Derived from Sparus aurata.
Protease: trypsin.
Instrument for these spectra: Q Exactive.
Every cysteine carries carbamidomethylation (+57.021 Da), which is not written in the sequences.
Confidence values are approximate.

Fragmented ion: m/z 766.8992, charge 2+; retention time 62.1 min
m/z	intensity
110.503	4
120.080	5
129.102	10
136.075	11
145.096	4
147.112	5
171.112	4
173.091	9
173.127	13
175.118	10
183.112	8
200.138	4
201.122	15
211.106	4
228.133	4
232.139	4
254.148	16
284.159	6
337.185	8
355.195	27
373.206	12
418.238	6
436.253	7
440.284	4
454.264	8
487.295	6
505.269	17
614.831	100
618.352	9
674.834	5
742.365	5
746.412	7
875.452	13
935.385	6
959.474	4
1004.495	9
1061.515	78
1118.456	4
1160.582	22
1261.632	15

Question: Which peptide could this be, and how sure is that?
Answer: ATVTVGEEQISSVGR
Confidence: 0.99
Could also be: none in contention

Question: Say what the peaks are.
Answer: y10 1061.52, b4-H2O 355.20, y11 1160.58, y5 505.27, b3-H2O 254.15, y12 1261.63, int(TV) 201.12, y8 875.45, int(TV-CO) 173.13, b4 373.21, y1 175.12, y9 1004.50, y6 618.35, b2 173.09, b5-H2O 454.26, int(TV-H2O) 183.11, y7 746.41, y4 418.24, y2 232.14, a2 145.10